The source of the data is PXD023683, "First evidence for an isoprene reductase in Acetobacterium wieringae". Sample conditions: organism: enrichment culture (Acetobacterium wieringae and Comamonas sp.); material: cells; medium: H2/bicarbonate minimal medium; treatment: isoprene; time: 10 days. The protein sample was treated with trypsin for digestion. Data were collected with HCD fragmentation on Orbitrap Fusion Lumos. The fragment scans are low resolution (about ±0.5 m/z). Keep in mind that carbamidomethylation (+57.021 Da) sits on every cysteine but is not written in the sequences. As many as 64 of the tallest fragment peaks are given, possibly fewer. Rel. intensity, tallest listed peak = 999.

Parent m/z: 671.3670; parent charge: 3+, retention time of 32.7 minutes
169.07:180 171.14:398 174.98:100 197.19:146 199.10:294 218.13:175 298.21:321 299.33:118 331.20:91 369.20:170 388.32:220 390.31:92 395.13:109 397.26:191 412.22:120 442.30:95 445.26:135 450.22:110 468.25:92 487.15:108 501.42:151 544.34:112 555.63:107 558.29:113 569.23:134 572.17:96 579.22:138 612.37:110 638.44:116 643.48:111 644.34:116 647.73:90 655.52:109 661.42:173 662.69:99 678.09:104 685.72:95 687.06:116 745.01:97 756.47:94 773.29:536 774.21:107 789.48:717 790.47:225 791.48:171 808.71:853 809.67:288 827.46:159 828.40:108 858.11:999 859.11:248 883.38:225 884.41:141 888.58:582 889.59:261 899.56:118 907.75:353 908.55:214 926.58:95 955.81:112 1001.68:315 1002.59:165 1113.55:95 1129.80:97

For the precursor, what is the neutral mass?
2011.079 Da; that is (m/z − 1.00728) times 3.

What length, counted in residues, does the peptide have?
The peptide has 20 residues.

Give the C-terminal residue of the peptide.
Lysine [K].

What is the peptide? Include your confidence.
TPVVAGDQDKLVGACIGLAK
Assignment confidence: very strong
Alternative assignments: none in contention

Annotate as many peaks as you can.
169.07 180 ?
171.14 398 a2
174.98 100 ?
197.19 146 ?
199.10 294 b2
218.13 175 y2
298.21 321 b3
299.33 118 ?
331.20 91 y3 or y6^2+
369.20 170 ?
388.32 220 y4
390.31 92 ?
395.13 109 ?
397.26 191 b4
412.22 120 ?
442.30 95 ?
445.26 135 ?
450.22 110 ?
468.25 92 b5
487.15 108 ?
501.42 151 y5
544.34 112 ?
555.63 107 ?
558.29 113 ?
569.23 134 ?
572.17 96 ?
579.22 138 ?
612.37 110 b12^2+ or a7
638.44 116 ?
643.48 111 ?
644.34 116 y6-NH3
647.73 90 ?
655.52 109 ?
661.42 173 y6
662.69 99 ?
678.09 104 ?
685.72 95 ?
687.06 116 y13^2+
745.01 97 ?
756.47 94 b15^2+
773.29 536 y15^2+
774.21 107 ?
789.48 717 y8
790.47 225 y8 isotope
791.48 171 ?
808.71 853 y16^2+
809.67 288 ?
827.46 159 ?
828.40 108 ?
858.11 999 y17^2+
859.11 248 ?
883.38 225 b9
884.41 141 b9 isotope
888.58 582 y9
889.59 261 y9 isotope
899.56 118 ?
907.75 353 y18^2+
908.55 214 ?
926.58 95 ?
955.81 112 ?
1001.68 315 y10
1002.59 165 y10 isotope
1113.55 95 ?
1129.80 97 y11

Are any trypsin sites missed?
1 altogether: after K10.